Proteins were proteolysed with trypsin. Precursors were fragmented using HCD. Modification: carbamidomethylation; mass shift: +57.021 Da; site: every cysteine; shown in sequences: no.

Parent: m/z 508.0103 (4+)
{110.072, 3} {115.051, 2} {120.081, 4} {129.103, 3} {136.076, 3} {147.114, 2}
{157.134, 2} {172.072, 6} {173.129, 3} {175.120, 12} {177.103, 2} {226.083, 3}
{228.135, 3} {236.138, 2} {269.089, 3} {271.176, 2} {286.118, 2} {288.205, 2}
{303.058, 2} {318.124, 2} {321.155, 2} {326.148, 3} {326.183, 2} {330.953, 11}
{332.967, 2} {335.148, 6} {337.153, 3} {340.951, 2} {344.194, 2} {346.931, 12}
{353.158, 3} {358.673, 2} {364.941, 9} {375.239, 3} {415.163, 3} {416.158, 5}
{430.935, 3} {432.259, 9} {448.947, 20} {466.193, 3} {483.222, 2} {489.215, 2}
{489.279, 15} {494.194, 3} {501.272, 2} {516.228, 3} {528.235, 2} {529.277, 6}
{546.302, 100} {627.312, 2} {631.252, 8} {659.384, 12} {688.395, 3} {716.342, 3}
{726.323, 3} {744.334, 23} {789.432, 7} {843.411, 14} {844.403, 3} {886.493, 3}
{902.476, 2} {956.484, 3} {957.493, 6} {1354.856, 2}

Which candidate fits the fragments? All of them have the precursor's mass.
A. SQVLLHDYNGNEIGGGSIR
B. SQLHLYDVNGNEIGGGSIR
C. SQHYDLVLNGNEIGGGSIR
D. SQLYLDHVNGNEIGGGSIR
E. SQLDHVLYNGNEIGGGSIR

Which one? C, SQHYDLVLNGNEIGGGSIR. Matched b and y ions per candidate: 9 for A, 9 for B, 14 for C, 9 for D and 10 for E.

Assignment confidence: 0.99
Identified fragments: 175.120 = y1 | 288.205 = y2 | 375.239 = y3 | 432.259 = y4 | 489.279 = y5 | 546.302 = y6 | 659.384 = y7 | 902.476 = y9 | 353.158 = b3 | 516.228 = b4 | 631.252 = b5 | 744.334 = b6 | 843.411 = b7 | 956.484 = b8 | 271.176 = y2-NH3 | 236.138 = y5-H2O²⁺ | 529.277 = y6-NH3 | 335.148 = b3-H2O | 726.323 = b6-H2O | 716.342 = a6 | 115.051 = internal GG | 172.072 = internal NG | 228.135 = internal LN | 286.118 = internal NGN | 415.163 = internal NGNE | 416.158 = internal HYD | 110.072 = Imm-H | 136.076 = Imm-Y